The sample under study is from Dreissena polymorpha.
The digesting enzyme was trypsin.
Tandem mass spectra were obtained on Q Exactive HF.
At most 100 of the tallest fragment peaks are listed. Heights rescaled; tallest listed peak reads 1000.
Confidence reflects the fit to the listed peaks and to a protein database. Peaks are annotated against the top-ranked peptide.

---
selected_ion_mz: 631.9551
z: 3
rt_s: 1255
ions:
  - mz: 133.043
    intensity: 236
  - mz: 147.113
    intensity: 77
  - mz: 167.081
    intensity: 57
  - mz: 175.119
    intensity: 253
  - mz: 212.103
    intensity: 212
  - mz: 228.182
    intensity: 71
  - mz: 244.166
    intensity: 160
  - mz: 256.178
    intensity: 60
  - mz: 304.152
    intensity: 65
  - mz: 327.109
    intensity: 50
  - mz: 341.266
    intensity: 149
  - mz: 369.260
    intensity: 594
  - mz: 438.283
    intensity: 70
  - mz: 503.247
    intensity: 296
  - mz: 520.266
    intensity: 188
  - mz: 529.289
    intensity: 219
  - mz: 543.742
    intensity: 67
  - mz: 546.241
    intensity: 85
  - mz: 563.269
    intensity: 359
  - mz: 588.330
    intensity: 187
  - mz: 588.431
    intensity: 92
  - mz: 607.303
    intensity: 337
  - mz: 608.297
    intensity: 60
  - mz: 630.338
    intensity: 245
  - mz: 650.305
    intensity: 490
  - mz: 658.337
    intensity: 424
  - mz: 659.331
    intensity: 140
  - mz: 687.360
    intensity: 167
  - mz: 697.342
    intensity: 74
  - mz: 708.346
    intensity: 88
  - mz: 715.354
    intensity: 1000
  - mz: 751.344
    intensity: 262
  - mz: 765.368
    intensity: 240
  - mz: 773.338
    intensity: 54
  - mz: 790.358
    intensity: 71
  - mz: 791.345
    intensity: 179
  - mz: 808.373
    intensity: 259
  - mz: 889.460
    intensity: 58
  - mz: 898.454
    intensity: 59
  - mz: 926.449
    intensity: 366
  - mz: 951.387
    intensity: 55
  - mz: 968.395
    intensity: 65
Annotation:
  175.119 y1
  563.269 y4
  650.305 y5
  751.344 y6
  808.373 y7
  968.395 y8
  256.178 b2
  369.260 b3
  529.289 b4
  658.337 b5
  715.354 b6
  926.449 b8
  543.742 b9(2+)
  546.241 y4-NH3
  790.358 y7-H2O
  791.345 y7-NH3
  951.387 y8-NH3
  697.342 b6-H2O
  228.182 a2
  341.266 a3
  630.338 a5
  687.360 a6
  898.454 a8
  212.103 internal-PN
  133.043 Imm-C(cam)
Suggested sequence: RVIC(+57.02)EGPNC(+57.02)GTSGC(+57.02)K(+43.01)R [90%]
Elemental formula: C72H124N28O26S3; Share of listed intensity explained: 73%; Cleavages seen: 11 of 15; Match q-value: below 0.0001; Protein's organism: Dreissena polymorpha; Neutral mass: 1892.843 Da; Order taken from the database: R1-V2, P7-N8, G13-K15